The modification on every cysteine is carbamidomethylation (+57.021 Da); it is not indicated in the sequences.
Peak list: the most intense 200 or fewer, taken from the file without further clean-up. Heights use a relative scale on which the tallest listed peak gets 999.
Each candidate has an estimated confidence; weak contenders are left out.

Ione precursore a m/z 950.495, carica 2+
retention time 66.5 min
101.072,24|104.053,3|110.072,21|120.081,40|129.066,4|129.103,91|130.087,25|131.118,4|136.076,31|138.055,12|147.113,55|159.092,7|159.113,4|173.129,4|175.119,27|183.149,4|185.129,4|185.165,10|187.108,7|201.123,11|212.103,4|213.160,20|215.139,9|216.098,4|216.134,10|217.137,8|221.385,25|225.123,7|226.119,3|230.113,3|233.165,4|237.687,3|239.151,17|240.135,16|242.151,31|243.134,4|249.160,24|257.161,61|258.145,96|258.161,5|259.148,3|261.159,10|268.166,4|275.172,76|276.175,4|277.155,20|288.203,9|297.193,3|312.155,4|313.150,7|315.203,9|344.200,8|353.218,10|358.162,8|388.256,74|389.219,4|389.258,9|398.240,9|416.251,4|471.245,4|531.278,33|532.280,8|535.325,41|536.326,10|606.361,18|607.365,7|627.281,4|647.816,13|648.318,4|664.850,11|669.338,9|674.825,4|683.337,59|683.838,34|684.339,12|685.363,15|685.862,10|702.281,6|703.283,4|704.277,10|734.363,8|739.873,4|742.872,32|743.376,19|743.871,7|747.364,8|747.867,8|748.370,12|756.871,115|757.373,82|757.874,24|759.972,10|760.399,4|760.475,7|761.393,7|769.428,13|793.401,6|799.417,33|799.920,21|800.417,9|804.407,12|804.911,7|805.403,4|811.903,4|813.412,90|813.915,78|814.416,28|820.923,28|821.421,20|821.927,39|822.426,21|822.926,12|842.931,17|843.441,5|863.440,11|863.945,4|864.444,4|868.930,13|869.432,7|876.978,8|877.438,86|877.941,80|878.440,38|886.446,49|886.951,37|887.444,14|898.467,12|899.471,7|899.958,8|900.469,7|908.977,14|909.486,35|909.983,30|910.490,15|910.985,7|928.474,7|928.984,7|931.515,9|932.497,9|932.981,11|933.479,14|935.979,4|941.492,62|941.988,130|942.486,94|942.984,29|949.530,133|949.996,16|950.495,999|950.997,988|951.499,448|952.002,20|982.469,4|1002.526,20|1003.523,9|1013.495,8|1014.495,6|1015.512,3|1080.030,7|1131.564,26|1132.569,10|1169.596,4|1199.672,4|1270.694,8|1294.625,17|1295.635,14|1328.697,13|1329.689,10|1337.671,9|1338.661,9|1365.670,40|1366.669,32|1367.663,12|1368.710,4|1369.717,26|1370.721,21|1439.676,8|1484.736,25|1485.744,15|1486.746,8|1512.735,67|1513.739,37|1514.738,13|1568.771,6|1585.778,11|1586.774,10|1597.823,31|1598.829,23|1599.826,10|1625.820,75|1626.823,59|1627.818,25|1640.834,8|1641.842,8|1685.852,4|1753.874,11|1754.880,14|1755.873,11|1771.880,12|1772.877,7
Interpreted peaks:
ion	m/z
y1	147.113
y2	275.172
y3	388.256
y4	535.325
y5	606.361
y6	769.428
y7	898.467
y8	1013.495
y9	1169.596
y11	1369.717
y11^2+	685.363
y12	1484.736
y12^2+	742.872
y13	1585.778
y13^2+	793.401
y14^2+	842.931
y15	1771.880
y15^2+	886.446
b2	216.134
b3	315.203
b4	416.251
b5	531.278
b9	1002.526
b10	1131.564
b11	1294.625
b11^2+	647.816
b12	1365.670
b12^2+	683.337
b13	1512.735
b13^2+	756.871
b14	1625.820
b14^2+	813.412
b15	1753.874
b15^2+	877.438
y1-H2O	129.103
y1-NH3	130.087
y2-H2O	257.161
y2-NH3	258.145
y12-NH3^2+	734.363
y13-NH3	1568.771
b3-H2O	297.193
b4-H2O	398.240
b12-NH3^2+	674.825
b13-H2O^2+	747.867
b14-H2O^2+	804.407
b15-NH3^2+	868.930
a12	1337.671
a14	1597.823
prec-H2O^2+	941.492
prec-NH3^2+	941.988
prec^2+	950.495
int(SV-CO)	159.113
int(VT-CO)	173.129
int(SV)	187.108
int(VT)	201.123
int(FL-CO)	233.165
int(LQ)	242.151
int(FL)	261.159
int(FLQ)	389.219
immonium Q	101.072
immonium F	120.081
immonium Y	136.076
y2-NH3 isotope	259.148
y2 isotope	276.175
y3 isotope	389.258
b5 isotope	532.280
y4 isotope	536.326
y5 isotope	607.365
b11^2+ isotope	648.318
b12^2+ isotope	683.838
b12^2+ 2nd isotope	684.339
y11^2+ isotope	685.862
y12^2+ isotope	743.376
y12^2+ 2nd isotope	743.871
b13-H2O^2+ isotope	748.370
b13^2+ isotope	757.373
b13^2+ 2nd isotope	757.874
b14-H2O^2+ isotope	804.911
b14^2+ isotope	813.915
b14^2+ 2nd isotope	814.416
b15-NH3^2+ isotope	869.432
b15^2+ isotope	877.941
b15^2+ 2nd isotope	878.440
y15^2+ isotope	886.951
y7 isotope	899.471
y7 2nd isotope	900.469
prec-NH3^2+ isotope	942.486
prec-NH3^2+ 2nd isotope	942.984
prec^2+ isotope	950.997
prec^2+ 2nd isotope	951.499
prec^2+ 3rd isotope	952.002
b9 isotope	1003.523
y8 isotope	1014.495
b10 isotope	1132.569
b11 isotope	1295.635
b12 isotope	1366.669
b12 2nd isotope	1367.663
y11 isotope	1370.721
y12 isotope	1485.744
y12 2nd isotope	1486.746
b13 isotope	1513.739
b13 2nd isotope	1514.738
y13 isotope	1586.774
a14 isotope	1598.829
a14 2nd isotope	1599.826
b14 isotope	1626.823
b14 2nd isotope	1627.818
b15 isotope	1754.880
b15 2nd isotope	1755.873
y15 isotope	1772.877
Candidate peptides:
1) KSVTDSIRDEYAFLQK | 0.99
PTMs: none
Formula: C84H134N22O28
Bonds covered: 14 of 15
Source protein: Dynamin-1-like protein (DNM1L, O00429)
Location: 256-271
Measured neutral mass: 1898.975 Da

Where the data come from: The sample under study is from Homo sapiens. Conditions of this sample: material: bladder tissue; method: LC-MS/MS, Q Exactive HF. The peptides result from digestion with trypsin. The technique used to fragment the peptides was HCD.